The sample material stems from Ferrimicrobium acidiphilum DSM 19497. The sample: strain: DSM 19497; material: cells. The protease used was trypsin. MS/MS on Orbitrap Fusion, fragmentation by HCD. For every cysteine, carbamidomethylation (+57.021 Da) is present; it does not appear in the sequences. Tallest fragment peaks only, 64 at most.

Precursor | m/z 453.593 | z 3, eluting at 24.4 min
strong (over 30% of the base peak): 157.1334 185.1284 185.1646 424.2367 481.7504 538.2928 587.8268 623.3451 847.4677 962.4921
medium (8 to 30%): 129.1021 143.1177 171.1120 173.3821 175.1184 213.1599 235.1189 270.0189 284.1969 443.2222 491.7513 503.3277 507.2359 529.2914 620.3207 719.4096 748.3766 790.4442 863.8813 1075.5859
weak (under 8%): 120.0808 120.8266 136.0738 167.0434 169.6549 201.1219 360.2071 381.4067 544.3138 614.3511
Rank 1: LAVIN(+0.98)GATDKVTR
ID confidence: 99%
Formula: C58H103N17O20
Calculated mass: 1357.7565 Da
Share of listed intensity explained: 77%
Protein: YncE family protein (FEAC_11740, A0A0D8FUT1)
Species: Ferrimicrobium acidiphilum
Measured neutral mass: 1357.757 Da
Residues whose order the peaks leave open: T8-D9, K10-T12
Annotation: 175.12: y1 +R | 503.33: y4 +KVT | 719.41: y6 +TD | 360.21: y6++ | 790.44: y7 +A | 847.47: y8 +G | 424.24: y8++ | 962.49: y9 +N(+0.98) | 481.75: y9++ | 1075.59: y10 +I | 538.29: y10++ | 587.83: y11++ +V | 623.35: y12++ +A | 185.13: b2 +LA | 284.20: b3 +V | 529.29: y10-H2O++ | 157.13: a2 | 143.12: int AV-CO | 171.11: int AV | 185.16: int VI-CO | 201.12: int VT | 213.16: int VI